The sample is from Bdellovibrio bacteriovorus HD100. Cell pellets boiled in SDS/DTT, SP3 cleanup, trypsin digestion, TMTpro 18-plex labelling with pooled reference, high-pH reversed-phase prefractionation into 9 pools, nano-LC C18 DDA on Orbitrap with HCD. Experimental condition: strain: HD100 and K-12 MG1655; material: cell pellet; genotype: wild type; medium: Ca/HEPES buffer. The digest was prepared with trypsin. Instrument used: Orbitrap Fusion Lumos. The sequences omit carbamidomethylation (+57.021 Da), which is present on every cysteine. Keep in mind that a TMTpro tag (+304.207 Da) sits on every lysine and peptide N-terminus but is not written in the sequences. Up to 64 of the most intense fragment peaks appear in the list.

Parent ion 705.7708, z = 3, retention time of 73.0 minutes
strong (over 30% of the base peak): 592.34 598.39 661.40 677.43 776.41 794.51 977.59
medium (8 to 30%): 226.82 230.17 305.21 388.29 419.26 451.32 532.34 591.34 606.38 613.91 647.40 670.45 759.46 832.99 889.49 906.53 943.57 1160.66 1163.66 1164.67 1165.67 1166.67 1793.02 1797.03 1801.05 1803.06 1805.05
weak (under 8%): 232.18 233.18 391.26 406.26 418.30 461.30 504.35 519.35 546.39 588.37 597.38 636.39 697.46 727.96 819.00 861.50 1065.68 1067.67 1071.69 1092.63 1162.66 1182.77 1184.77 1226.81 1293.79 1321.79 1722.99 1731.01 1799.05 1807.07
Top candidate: NIEDIKPVFK
Estimated probability: 0.99
Other possibilities: none close
Elemental formula: C80[13C]21H166N16[15N]6O25 | Calculated mass: 2114.2921 Da | Cleavages seen: 9 of 9 | Protein: Sodium/glutamate symporter (gltS, Q6MJZ3) | Protein positions: 255-264 | Organism: Bdellovibrio bacteriovorus | Observed mass: 2114.291 Da | Order not fixed by the main ion series: none
Fragment matches:
451.32: y1
598.39: y2
697.46: y3
794.51: y4
1226.81: y5
613.91: y5++
670.45: y6++
727.96: y7++
419.26: b1
532.34: b2
776.41: b4
889.49: b5
1321.79: b6
661.40: b6++
759.46: b8++
832.99: b9++
391.26: a1
504.35: a2
861.50: a5
1293.79: a6
546.39: int IK
305.21: intact tag